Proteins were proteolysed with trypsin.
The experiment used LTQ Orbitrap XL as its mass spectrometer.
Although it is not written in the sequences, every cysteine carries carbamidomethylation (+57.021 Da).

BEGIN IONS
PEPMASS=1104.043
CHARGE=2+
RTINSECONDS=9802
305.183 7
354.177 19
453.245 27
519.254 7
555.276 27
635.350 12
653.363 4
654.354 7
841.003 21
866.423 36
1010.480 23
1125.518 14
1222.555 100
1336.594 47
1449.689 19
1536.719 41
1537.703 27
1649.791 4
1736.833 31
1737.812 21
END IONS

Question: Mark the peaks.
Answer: 305.183 is y3 +TGK; 555.276 is y5 +SY; 654.354 is y6 +V; 866.423 is y8 +PD; 1010.480 is y10 +GS; 1125.518 is y11 +D; 1222.555 is y12 +P; 1336.594 is y13 +N; 1449.689 is y14 +I; 1536.719 is y15 +S; 1649.791 is y16 +L; 1736.833 is y17 +S; 354.177 is b5-H2O; 453.245 is b6-H2O; 653.363 is b8-H2O

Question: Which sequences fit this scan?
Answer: GGGVTVSLSINPDGSPDVSYTGK (confidence 0.99)